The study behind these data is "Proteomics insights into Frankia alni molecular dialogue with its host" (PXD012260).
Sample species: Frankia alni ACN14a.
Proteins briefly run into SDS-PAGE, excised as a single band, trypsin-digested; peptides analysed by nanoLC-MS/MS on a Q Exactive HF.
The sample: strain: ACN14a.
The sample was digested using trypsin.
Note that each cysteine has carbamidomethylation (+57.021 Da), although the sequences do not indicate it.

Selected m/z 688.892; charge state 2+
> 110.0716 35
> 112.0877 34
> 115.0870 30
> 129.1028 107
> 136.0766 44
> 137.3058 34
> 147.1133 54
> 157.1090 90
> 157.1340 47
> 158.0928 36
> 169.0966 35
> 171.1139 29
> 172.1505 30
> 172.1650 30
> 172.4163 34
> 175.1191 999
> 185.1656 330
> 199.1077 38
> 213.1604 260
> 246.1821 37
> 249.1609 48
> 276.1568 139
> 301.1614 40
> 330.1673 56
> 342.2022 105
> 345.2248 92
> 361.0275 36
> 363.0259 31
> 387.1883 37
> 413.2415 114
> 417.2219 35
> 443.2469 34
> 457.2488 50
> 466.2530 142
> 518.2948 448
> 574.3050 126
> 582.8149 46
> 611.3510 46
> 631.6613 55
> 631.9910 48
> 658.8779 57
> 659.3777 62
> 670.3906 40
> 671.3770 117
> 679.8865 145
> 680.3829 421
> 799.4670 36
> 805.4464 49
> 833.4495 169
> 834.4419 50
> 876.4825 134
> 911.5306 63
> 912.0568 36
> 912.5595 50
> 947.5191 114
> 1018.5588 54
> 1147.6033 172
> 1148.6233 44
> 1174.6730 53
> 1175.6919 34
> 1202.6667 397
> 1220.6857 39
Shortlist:
  VIEAAASLRGPHR (0.90)
Calculated monoisotopic mass: 1375.7684 Da; Backbone bonds with an ion: 5 of 12; Measured neutral mass: 1375.769 Da; Stretches of unproven order: V1-I2, A5-R9, G10-H12
Interpreted peaks:
175.1191,y1
518.2948,y10++
680.3829,p-NH3++
1202.6667,b12
185.1656,a2
213.1604,b2
1147.6033,y11-NH3
679.8865,p-H2O++
466.2530,y4
876.4825,y8-NH3
574.3050,y11-NH3++
413.2415,b4
947.5191,y9-NH3
342.2022,b3
157.1090,y1-H2O
911.5306,b9
1018.5588,y10-NH3
1174.6730,a12
805.4464,y7-NH3
582.8149,y11++
158.0928,y1-NH3
110.0716,immonium H
112.0877,immonium R-NH3